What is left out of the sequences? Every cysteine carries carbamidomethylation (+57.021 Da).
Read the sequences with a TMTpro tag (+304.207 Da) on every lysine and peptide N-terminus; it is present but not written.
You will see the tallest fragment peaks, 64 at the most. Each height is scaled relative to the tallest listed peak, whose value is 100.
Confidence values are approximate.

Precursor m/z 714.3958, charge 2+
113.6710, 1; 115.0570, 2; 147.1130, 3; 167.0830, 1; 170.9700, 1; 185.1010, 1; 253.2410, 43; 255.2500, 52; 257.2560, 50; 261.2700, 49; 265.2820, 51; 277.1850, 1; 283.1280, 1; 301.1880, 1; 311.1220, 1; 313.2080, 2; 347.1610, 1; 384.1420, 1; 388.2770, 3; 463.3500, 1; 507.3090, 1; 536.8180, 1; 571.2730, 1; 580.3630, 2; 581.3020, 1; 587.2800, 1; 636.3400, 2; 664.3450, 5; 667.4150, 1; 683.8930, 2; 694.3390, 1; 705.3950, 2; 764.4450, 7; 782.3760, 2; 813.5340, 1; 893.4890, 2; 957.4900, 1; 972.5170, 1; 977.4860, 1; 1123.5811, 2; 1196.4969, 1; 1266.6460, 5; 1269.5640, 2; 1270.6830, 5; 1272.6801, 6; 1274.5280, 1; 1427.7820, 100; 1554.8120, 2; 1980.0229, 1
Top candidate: TEEPSEK - 90%
Molecular formula: C49[13C]14H104N10[15N]4O22; Monoisotopic mass: 1426.7801 Da; Share of listed intensity explained: 28%; Cleavages seen: 4 of 6; Precursor neutral mass: 1426.777 Da; Residues the ladder does not order: T1-E2, P4-S5
Ion assignments:
113.6710, 1 (?); 115.0570, 2 (?); 147.1130, 3 (?); 167.0830, 1 (?); 170.9700, 1 (?); 185.1010, 1 (?); 253.2410, 43 (?); 255.2500, 52 (?); 257.2560, 50 (?); 261.2700, 49 (?); 265.2820, 51 (?); 277.1850, 1 (?); 283.1280, 1 (?); 301.1880, 1 (?); 311.1220, 1 (?); 313.2080, 2 (?); 347.1610, 1 (?); 384.1420, 1 (?); 388.2770, 3 (?); 463.3500, 1 (?); 507.3090, 1 (a2); 536.8180, 1 (?); 571.2730, 1 (?); 580.3630, 2 (y2); 581.3020, 1 (?); 587.2800, 1 (?); 636.3400, 2 (?); 664.3450, 5 (b3); 667.4150, 1 (?); 683.8930, 2 (?); 694.3390, 1 (?); 705.3950, 2 (precursor-H2O++); 764.4450, 7 (y4); 782.3760, 2 (?); 813.5340, 1 (?); 893.4890, 2 (y5); 957.4900, 1 (?); 972.5170, 1 (?); 977.4860, 1 (b6); 1123.5811, 2 (?); 1196.4969, 1 (?); 1266.6460, 5 (?); 1269.5640, 2 (?); 1270.6830, 5 (?); 1272.6801, 6 (?); 1274.5280, 1 (?); 1427.7820, 100 (precursor); 1554.8120, 2 (?); 1980.0229, 1 (?)

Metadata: The sample derives from Cricetulus griseus. Sample details: run type: fraction series; strain: CHO-K1 GS; material: cells; extract: tryptic peptides, high pH reversed-phase fraction; fraction: fraction 1. Cleavage enzyme: trypsin. What were the spectra measured on? timsTOF Pro.